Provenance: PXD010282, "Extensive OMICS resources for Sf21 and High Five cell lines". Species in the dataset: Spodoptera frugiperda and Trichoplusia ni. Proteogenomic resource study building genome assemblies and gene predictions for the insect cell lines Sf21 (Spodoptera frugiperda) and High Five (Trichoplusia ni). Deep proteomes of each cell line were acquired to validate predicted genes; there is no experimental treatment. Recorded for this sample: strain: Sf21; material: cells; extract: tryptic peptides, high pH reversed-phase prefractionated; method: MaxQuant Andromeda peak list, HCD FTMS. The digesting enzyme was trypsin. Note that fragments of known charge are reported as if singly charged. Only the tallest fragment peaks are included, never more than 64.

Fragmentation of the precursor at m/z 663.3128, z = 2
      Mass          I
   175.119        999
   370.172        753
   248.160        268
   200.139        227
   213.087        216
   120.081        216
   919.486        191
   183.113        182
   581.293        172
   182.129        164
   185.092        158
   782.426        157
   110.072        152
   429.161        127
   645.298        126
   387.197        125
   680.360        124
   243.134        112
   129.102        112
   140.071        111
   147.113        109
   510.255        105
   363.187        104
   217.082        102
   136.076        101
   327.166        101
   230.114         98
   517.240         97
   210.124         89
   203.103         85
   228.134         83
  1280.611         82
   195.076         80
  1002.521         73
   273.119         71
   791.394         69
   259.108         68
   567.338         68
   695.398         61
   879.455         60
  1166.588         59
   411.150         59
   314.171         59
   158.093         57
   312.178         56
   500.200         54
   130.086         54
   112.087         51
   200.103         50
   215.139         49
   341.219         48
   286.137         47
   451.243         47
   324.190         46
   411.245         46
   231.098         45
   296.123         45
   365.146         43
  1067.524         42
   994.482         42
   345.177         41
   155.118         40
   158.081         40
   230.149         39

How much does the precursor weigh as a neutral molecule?
1324.611 Da; that is (m/z − 1.00728) times 2.

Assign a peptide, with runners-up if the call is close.
ETTDAQVAFDTK
Match confidence: 99%

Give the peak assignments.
[(120.081, "F immonium"), (129.102, "y(1)-H2O"), (130.086, "y(1)-NH3"), (147.113, "y(1)"), (203.103, "a(2)"), (213.087, "b(2)-H2O"), (230.149, "y(2)-H2O"), (231.098, "b(2)"), (248.160, "y(2)"), (345.177, "y(3)-H2O"), (363.187, "y(3)"), (429.161, "b(4)-H2O"), (500.200, "b(5)-H2O"), (510.255, "y(4)"), (581.293, "y(5)"), (680.360, "y(6)"), (791.394, "y(7)-NH3"), (879.455, "y(8)"), (994.482, "y(9)")]

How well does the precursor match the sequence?
theoretical_mz=663.3146; error=-2.7 ppm.

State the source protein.
SFRICE_006770 (SFRICE_006770, A0A2H1VFV1, Spodoptera frugiperda), residues 536 to 547 (shared; other genes: 1).

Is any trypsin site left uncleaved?
No.

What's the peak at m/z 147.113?
The peak at m/z 147.113 is assigned to y(1), which represents the last residue (K), charge 1+.